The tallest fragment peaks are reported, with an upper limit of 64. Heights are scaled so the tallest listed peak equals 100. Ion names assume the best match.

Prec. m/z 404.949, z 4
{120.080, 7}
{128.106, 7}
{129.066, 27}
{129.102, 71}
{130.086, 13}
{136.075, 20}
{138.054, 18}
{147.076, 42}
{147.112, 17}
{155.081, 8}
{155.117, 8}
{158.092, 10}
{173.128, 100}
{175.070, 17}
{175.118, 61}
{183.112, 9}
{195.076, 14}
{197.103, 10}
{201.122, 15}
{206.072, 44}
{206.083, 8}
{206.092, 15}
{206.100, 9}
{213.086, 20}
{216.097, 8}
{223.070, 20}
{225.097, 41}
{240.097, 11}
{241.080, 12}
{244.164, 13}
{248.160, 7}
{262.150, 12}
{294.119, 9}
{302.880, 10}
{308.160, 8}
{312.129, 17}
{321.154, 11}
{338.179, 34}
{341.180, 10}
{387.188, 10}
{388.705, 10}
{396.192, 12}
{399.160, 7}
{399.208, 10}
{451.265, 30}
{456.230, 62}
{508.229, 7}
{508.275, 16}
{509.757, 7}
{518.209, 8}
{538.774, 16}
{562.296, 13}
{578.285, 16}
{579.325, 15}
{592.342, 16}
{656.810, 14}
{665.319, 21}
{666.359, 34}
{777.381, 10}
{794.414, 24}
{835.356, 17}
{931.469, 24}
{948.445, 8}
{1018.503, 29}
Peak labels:
136.075  imm(Y)
147.076  a2+
158.092  y1-NH3+
175.070  b2+
175.118  y1+
294.119  SSH-H2O internal
312.129  SSH internal
321.154  y2-NH3+
338.179  y2+
388.705  y6-H2O++
399.160  SSHS internal
451.265  y3+
509.757  y8++
562.296  y4-NH3+
578.285  y9++
579.325  y4+
656.810  y11-NH3++
665.319  y11++
666.359  y5+
777.381  y6-NH3+
794.414  y6+
931.469  y7+
1018.503  y8+
Peptide call: SSLSSHSHQSQIYR
How sure: 99%
Explained intensity: 39%
Source protein: Protein transport protein Sec16A (Sec16a, E9QAT4)
Protein positions: 1383-1396
Taxon: Mus musculus
Measured neutral mass: 1615.767 Da

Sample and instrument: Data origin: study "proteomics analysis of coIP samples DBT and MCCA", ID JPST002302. organism=Mus musculus. Experimental condition: genotype: wild type; treatment: anti-MCCA antibody pull-down. Protease used: trypsin. Mass spectrometer: Q Exactive. Fragmentation method: HCD.